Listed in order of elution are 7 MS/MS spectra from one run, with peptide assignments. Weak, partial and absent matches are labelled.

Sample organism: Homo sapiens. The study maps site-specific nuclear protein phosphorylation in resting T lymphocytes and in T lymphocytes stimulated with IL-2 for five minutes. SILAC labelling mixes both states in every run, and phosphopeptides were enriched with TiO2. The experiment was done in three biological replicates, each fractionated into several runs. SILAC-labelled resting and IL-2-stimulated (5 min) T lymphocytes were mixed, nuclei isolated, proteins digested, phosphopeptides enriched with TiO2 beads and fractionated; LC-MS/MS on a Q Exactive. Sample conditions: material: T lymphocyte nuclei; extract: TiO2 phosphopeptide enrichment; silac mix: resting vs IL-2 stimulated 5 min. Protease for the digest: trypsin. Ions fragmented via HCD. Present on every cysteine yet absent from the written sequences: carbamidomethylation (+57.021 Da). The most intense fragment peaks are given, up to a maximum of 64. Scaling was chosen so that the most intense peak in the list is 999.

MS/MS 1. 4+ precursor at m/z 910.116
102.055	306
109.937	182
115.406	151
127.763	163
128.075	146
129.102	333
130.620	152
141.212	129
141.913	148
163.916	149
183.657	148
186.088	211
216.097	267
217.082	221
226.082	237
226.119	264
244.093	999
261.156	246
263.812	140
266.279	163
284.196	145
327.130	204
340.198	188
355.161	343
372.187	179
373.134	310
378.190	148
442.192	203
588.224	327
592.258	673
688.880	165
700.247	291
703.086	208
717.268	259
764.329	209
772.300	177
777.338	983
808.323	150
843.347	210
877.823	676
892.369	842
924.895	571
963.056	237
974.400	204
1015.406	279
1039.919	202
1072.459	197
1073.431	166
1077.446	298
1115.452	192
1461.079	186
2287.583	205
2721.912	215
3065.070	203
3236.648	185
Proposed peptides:
- NEENTEPGAESSENADDPNKDTSENADGQSDENK: 90%
Chemical formula: C139H213N43O72 | Calculated monoisotopic mass: 3636.4328 Da
Fragment annotation:
102.055: immonium E
129.102: y1-H2O
186.088: internal NA
216.097: a2
217.082: internal ES
226.082: b2-H2O
226.119: internal PGA
244.093: b2
261.156: y2
327.130: internal DPN
340.198: internal PNK
355.161: internal EPGA
372.187: y3-H2O
373.134: b3
442.192: internal NTEP
588.224: b5
592.258: y5
700.247: b6-NH3
717.268: b6
777.338: y7
892.369: y8
924.895: y17++
974.400: y28+++
1039.919: y19++
1077.446: y10
1461.079: y28++

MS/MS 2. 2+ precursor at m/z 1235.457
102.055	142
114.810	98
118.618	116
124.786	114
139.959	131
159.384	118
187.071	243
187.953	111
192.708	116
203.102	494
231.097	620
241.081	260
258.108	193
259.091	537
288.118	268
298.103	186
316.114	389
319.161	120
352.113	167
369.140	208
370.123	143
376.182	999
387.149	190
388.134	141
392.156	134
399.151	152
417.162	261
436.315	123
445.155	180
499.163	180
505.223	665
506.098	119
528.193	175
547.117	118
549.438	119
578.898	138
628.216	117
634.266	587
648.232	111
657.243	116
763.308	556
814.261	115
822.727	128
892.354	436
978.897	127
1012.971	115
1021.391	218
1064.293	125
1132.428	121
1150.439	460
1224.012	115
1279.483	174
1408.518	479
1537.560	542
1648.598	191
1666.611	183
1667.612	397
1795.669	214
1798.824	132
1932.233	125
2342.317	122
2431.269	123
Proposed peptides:
- TEGEEEQEEEEEEEEEEGGDK as its M+1 isotope: 90%
Chemical formula: C95H141N23O54 | Calculated monoisotopic mass: 2467.8994 Da
Fragment annotation:
102.055: immonium E
187.071: internal EG
203.102: a2
231.097: b2
241.081: internal EE-H2O
258.108: internal EQ
259.091: internal EE
288.118: b3
298.103: internal EGE-H2O
316.114: internal EGE
319.161: y3
369.140: internal EEQ-H2O
370.123: internal EEE-H2O
376.182: y4
387.149: internal EEQ
388.134: internal EEE
399.151: b4-H2O
417.162: b4
445.155: internal EGEE
505.223: y5
528.193: b5-H2O
634.266: y6
763.308: y7
892.354: y8
1021.391: y9
1132.428: y10-H2O
1150.439: y10
1279.483: y11
1408.518: y12
1537.560: y13
1648.598: y14-H2O
1666.611: y14
1667.612: y14 isotope

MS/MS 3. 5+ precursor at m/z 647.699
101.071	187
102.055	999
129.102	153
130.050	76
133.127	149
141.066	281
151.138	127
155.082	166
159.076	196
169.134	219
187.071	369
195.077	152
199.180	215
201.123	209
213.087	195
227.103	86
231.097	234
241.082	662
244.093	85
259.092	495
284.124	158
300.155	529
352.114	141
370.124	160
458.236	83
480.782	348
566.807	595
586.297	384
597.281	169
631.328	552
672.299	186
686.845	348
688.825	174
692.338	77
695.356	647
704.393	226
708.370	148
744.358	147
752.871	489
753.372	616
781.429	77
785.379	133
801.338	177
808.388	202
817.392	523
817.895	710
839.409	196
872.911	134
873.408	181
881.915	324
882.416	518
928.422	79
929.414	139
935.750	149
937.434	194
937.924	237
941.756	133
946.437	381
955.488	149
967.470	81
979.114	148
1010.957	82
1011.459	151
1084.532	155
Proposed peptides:
- ADLLQREEEEEEEEDQEGDRETTIRGK as its M+1 isotope: 90%
Chemical formula: C129H209N39O58 | Calculated monoisotopic mass: 3232.4604 Da
Fragment annotation:
101.071: immonium Q
102.055: immonium E
129.102: y1-H2O
159.076: a2
187.071: b2
213.087: internal ET-H2O
231.097: internal ET
241.082: internal EE-H2O
244.093: internal DQ
259.092: internal EE
300.155: b3
480.782: y8++
566.807: y10++
631.328: y11++
686.845: y12-NH3++
695.356: y12++
744.358: y13-NH3++
752.871: y13++
753.372: y13++ isotope
808.388: y14-H2O++
817.392: y14++
817.895: y14++ isotope
872.911: y15-H2O++
873.408: y15-NH3++
881.915: y15++
882.416: y15++ isotope
937.434: y16-H2O++
937.924: y16-NH3++
946.437: y16++
955.488: b8
1010.957: y17++
1011.459: y17++ isotope
1084.532: b9

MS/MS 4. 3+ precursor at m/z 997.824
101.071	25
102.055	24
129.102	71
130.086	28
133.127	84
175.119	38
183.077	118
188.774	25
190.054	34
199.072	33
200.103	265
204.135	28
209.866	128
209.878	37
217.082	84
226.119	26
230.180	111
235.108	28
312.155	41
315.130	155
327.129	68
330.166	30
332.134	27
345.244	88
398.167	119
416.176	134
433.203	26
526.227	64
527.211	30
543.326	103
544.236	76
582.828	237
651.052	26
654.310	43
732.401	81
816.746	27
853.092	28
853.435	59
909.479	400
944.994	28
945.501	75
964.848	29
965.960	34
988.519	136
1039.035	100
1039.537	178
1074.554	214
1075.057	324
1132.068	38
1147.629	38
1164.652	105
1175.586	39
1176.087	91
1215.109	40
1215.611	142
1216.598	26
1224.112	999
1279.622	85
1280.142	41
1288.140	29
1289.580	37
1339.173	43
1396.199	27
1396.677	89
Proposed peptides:
- AQDTQPSDATSAPGAEGLEPPAAREPALSR as its M+1 isotope: 90%
Chemical formula: C124H200N38O48 | Calculated monoisotopic mass: 2989.4377 Da
Fragment annotation:
101.071: immonium Q
102.055: immonium E
175.119: y1
183.077: b2-NH3
199.072: internal DT-H2O
200.103: b2
217.082: internal DT
226.119: internal QP
315.130: b3
398.167: b4-H2O
416.176: b4
526.227: b5-H2O
527.211: b5-NH3
543.326: y5
544.236: b5
582.828: y11++
732.401: y14++
909.479: y18++
944.994: y19++
945.501: y19++ isotope
988.519: y20++
1039.035: y21++
1039.537: y21++ isotope
1074.554: y22++
1075.057: y22++ isotope
1132.068: y23++
1147.629: y11-NH3
1164.652: y11
1175.586: y24++
1176.087: y24++ isotope
1215.109: y25-H2O++
1215.611: y25-H2O++ isotope
1224.112: y25++
1279.622: y26-NH3++
1288.140: y26++

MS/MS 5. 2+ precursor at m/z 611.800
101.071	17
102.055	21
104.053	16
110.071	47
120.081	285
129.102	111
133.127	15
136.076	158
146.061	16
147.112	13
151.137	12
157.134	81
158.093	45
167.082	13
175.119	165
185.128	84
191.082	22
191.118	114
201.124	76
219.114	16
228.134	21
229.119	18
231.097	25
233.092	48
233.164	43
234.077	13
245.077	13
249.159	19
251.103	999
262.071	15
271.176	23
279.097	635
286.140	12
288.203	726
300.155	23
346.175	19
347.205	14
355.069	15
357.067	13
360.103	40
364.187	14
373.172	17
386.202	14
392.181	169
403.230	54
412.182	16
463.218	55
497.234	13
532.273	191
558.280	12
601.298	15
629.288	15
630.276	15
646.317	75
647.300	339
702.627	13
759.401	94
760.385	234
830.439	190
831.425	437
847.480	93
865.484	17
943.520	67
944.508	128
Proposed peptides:
- DYIALN(deam)EDLR: 90%
- DYLALN(deam)EDLR: 10%
Chemical formula: C53H83N13O20 | Calculated monoisotopic mass: 1221.5877 Da
Fragment annotation (top candidate):
102.055: immonium E
136.076: immonium Y
157.134: internal IA-CO
158.093: y1-NH3
175.119: y1
185.128: internal IA
201.124: internal LN(deam)-CO
229.119: internal LN(deam)
245.077: internal N(deam)E
251.103: a2
271.176: y2-NH3
279.097: b2
288.203: y2
300.155: internal ALN(deam)
360.103: internal N(deam)ED
364.187: a3
386.202: y3-NH3
392.181: b3
403.230: y3
463.218: b4
532.273: y4
629.288: y5-H2O
630.276: y5-NH3
647.300: y5
760.385: y6
831.425: y7
944.508: y8

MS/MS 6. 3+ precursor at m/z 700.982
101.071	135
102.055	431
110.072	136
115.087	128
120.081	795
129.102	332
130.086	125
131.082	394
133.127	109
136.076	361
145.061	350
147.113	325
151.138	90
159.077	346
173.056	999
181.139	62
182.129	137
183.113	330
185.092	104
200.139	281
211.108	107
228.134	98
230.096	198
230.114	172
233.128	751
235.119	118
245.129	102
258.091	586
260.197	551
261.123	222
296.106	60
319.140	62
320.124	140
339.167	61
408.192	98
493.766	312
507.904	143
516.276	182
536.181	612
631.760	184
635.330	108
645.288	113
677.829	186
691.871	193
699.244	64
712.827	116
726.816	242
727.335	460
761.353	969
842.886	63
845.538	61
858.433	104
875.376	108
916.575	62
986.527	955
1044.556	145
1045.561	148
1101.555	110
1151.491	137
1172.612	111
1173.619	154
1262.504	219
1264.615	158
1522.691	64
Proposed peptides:
- (carb)-EFPYPCYDPATREGDLK: 99%
Chemical formula: C93H133N23O31S | Calculated monoisotopic mass: 2099.9259 Da
Fragment annotation:
102.055: immonium E
120.081: immonium F
129.102: y1-H2O
130.086: y1-NH3
136.076: immonium Y
145.061: a1
147.113: y1
173.056: b1
230.096: internal PC-CO
233.128: internal PY-CO
245.129: internal FP
258.091: internal PC
260.197: y2
261.123: internal PY
320.124: b2
408.192: internal FPY
493.766: y9++
536.181: internal PCYD
712.827: y12++
761.353: y13++
842.886: y14++
986.527: y9
1101.555: y10
1264.615: y11

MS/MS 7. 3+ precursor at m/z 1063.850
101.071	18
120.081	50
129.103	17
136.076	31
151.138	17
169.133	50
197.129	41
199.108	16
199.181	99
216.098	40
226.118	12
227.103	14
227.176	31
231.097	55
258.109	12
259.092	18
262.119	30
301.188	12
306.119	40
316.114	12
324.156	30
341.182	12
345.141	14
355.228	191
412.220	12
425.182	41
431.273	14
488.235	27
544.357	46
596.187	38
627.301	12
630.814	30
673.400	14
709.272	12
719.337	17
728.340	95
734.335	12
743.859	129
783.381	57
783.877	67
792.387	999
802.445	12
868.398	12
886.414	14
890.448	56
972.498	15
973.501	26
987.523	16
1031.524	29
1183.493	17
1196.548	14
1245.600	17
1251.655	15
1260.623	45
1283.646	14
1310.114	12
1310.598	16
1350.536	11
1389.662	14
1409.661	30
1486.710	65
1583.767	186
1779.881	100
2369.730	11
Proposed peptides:
- LLSQEEGEYFNVPVPPEGSEANEELRQK as its M+1 isotope: 60%
- LLSQEEGEYFN(deam)VPVPPEGSEANEELRQK: 25%
Fragment annotation (top candidate):
101.071: immonium Q
120.081: immonium F
129.103: y1-H2O
136.076: immonium Y
169.133: internal VP-CO
197.129: internal VP
199.108: internal PE-CO
199.181: a2
216.098: internal SQ
227.103: internal PE
227.176: b2
231.097: internal EE-CO
258.109: internal QE
259.092: internal EE
262.119: internal FN
316.114: internal EEG
324.156: internal PPE
345.141: internal SQE
425.182: internal YFN
431.273: y3
544.357: y4
630.814: y11++
673.400: y5
743.859: y13++
783.381: y14-H2O++
783.877: y14-NH3++
792.387: y14++
802.445: y6
868.398: b8-H2O
886.414: b8
890.448: y16++
987.523: y8
1196.548: b10
1260.623: y11
1310.598: b11
1389.662: y12
1409.661: b12
1486.710: y13
1583.767: y14
1779.881: y16